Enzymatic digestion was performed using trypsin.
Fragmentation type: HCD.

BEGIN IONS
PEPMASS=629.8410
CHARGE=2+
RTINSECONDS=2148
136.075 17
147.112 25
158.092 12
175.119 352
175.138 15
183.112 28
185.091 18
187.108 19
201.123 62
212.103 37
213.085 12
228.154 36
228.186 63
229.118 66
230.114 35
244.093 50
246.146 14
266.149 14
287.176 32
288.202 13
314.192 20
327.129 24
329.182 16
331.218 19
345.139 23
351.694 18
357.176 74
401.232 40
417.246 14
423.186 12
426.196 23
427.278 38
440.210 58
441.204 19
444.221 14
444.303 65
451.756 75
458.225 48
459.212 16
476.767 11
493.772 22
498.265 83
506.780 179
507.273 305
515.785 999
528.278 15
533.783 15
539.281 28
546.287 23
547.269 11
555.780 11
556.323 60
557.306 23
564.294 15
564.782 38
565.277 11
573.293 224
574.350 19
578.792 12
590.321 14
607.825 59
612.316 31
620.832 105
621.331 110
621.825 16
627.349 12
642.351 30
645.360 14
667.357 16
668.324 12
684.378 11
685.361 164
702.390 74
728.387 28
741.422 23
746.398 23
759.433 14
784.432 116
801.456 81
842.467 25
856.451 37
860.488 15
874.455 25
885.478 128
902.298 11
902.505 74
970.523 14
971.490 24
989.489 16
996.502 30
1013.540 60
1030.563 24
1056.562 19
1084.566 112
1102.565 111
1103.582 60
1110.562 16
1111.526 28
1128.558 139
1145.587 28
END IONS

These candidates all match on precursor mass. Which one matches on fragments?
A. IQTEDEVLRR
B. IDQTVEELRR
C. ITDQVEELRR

Answer: B

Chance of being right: 0.99
Ion assignments: 158.09: y1-NH3, 175.12: y1, 201.12: a2, 212.10: internal-QT-H2O, 229.12: b2, 230.11: internal-QT, 244.09: internal-DQ, 314.19: y2-NH3, 327.13: internal-DQT-H2O, 329.18: a3, 331.22: y2, 345.14: internal-DQT, 351.69: y5++, 357.18: b3, 401.23: y6++, 427.28: y3-NH3, 440.21: b4-H2O, 444.30: y3, 451.76: y7++, 458.23: b4, 506.78: y8-H2O++, 507.27: y8-NH3++, 515.79: y8++, 528.28: internal-EELR, 533.78: b9-H2O++, 539.28: b5-H2O, 556.32: y4-NH3, 564.29: y9-H2O++, 564.78: y9-NH3++, 573.29: y9++, 620.83: parent-H2O++, 621.33: parent-NH3++, 668.32: b6-H2O, 684.38: y5-H2O, 685.36: y5-NH3, 702.39: y5, 784.43: y6-NH3, 801.46: y6, 885.48: y7-NH3, 902.51: y7, 1013.54: y8-NH3, 1030.56: y8, 1056.56: a9, 1084.57: b9, 1128.56: y9-NH3, 1145.59: y9